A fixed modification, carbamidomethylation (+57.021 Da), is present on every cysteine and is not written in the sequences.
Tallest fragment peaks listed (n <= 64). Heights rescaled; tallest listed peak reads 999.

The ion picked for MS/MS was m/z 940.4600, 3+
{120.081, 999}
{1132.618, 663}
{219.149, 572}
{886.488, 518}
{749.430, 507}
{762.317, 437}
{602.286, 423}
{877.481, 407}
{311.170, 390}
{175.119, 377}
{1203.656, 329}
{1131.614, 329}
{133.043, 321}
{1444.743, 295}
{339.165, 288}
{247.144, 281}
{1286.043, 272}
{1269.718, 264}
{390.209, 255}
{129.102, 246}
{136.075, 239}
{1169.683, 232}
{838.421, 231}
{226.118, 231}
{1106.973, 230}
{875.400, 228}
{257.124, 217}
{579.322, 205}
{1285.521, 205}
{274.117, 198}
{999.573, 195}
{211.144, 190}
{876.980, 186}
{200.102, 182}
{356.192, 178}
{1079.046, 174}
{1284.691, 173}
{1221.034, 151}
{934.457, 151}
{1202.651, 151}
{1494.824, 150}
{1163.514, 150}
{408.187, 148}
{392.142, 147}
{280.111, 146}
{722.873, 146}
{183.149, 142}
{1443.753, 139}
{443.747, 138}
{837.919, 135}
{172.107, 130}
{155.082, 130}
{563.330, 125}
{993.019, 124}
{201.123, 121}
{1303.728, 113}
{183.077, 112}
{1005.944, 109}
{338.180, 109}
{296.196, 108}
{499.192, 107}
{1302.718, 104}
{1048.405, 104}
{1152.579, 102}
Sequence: QAGVCFGDSGSPLVCN[Deamidated]GLIHGIASFVR
Confidence in the match: 98%
Modified residues: deamidation on N16 | Mass error: +1.8 ppm | Bonds covered: 15 of 26 | Protein: Neutrophil elastase (ELANE, P08246) | Residues: 194-220 | Residues the ladder does not order: Q1-A2, G7-D8, S9-S11, P12-V14, G17-L18, G21-I22, A23-V26
Fragment assignments: 175.119 -> y1 | 579.322 -> y5 | 749.430 -> y7 | 886.488 -> y8 | 443.747 -> y8++ | 999.573 -> y9 | 1169.683 -> y11 | 1284.691 -> y12 | 1444.743 -> y13 | 722.873 -> y13++ | 877.481 -> y16++ | 993.019 -> y19++ | 1079.046 -> y21++ | 1152.579 -> y22++ | 200.102 -> b2 | 257.124 -> b3 | 356.192 -> b4 | 183.077 -> b2-NH3 | 338.180 -> b4-H2O | 339.165 -> b4-NH3 | 499.192 -> b5-NH3 | 1048.405 -> b11-H2O | 172.107 -> a2 | 934.457 -> precursor-H2O+++ | 183.149 -> int(PL-CO) | 211.144 -> int(PL) | 219.149 -> int(FV-CO) | 247.144 -> int(FV) | 120.081 -> F immonium | 133.043 -> C(cam) immonium

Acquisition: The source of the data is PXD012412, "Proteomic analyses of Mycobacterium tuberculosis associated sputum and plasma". The study's record names Mycobacterium tuberculosis and Homo sapiens. Proteins digested by filter-aided sample preparation (FASP) with trypsin; shotgun LC-MS/MS on an Ultimate 3000 nano-LC coupled to a Q Exactive mass spectrometer, data-dependent acquisition. Sample details: extract: FASP tryptic digest. The enzyme used for digestion was trypsin. Acquisition: HCD on Q Exactive.